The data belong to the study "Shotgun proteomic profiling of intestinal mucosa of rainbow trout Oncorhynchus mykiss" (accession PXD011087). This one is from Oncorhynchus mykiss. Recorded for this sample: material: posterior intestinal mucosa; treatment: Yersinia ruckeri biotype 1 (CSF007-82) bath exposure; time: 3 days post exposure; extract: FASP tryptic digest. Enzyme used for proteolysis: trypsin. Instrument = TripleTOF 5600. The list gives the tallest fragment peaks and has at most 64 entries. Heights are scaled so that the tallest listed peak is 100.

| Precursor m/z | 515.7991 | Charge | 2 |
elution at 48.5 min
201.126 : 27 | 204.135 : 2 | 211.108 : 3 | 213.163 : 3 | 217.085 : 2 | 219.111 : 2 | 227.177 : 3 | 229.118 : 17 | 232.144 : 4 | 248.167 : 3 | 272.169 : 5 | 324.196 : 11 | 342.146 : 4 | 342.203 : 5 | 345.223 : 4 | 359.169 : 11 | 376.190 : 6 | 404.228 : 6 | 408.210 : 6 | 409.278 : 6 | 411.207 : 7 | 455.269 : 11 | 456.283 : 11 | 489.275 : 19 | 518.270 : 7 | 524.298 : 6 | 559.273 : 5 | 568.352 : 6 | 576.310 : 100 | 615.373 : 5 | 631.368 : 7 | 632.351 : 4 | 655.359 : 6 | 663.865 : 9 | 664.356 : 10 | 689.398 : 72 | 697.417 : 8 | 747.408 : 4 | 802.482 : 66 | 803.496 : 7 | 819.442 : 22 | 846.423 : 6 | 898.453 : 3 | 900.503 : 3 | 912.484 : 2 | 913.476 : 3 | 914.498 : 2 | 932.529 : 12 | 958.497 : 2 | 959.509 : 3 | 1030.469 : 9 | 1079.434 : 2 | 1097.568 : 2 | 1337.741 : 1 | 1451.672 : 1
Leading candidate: EVLLSLNSR
Conf.: 0.99
Other candidates: -
Molecular formula: C44H79N13O15
Error: +1.7 ppm
Intensity explained: 61%
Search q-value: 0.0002
Observed mass: 1029.584 Da
Order not shown by the fragments: E1-V2, N7-R9
Peaks accounted for: 376.190 y3 | 489.275 y4 | 576.310 y5 | 689.398 y6 | 802.482 y7 | 229.118 b2 | 342.203 b3 | 359.169 y3-NH3 | 559.273 y5-NH3 | 211.108 b2-H2O | 324.196 b3-H2O | 524.298 b5-H2O | 201.126 a2 | 227.177 internal-LL